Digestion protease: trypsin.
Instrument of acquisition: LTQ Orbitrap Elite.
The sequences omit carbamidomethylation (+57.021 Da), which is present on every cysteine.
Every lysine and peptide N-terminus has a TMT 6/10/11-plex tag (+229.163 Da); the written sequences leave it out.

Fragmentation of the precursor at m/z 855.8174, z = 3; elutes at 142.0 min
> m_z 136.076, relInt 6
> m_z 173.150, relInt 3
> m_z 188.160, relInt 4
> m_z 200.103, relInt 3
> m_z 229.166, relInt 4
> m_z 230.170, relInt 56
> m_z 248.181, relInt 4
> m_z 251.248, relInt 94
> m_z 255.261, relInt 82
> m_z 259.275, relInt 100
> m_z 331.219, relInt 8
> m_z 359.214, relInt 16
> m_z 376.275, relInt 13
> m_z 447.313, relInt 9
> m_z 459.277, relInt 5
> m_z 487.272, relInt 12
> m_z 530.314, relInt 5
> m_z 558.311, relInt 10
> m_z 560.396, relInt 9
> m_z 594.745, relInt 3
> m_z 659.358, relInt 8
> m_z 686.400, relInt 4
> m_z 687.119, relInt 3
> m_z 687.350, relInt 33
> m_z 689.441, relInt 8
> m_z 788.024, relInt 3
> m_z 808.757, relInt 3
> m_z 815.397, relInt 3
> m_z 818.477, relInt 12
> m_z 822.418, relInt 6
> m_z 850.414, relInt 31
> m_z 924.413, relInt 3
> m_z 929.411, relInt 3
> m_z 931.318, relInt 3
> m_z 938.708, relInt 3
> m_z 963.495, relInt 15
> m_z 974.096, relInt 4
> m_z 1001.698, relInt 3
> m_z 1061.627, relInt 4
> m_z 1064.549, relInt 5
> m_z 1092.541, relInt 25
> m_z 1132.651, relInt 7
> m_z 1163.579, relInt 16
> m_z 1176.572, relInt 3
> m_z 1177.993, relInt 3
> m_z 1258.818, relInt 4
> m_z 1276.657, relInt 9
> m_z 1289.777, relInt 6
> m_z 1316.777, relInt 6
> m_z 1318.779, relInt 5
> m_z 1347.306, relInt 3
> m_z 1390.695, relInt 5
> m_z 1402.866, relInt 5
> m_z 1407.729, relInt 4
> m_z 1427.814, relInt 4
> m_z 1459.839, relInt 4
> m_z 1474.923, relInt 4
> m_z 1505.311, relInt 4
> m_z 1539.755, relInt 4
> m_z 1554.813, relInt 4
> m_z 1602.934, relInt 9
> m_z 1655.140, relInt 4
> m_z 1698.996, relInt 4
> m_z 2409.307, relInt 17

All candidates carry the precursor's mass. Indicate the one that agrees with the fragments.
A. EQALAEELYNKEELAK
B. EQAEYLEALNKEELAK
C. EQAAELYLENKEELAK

Answer: B
Count of matched b and y ions: 11 for A, 18 for B and 11 for C.

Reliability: 99%
Fragment ions: y1 (376.28) | y2 (447.31) | y3 (560.40) | y4 (689.44) | y5 (818.48) | y7 (1289.78) | y8 (1402.87) | y10 (1602.93) | b1 (359.21) | b2 (487.27) | b3 (558.31) | b4 (687.35) | b5 (850.41) | b6 (963.50) | b7 (1092.54) | b8 (1163.58) | b9 (1276.66) | b10 (1390.70) | y11-NH3 (1699.00) | a1 (331.22) | a2 (459.28) | a3 (530.31) | a4 (659.36) | a5 (822.42) | a7 (1064.55) | imm(Y) (136.08) | tag ion (230.17)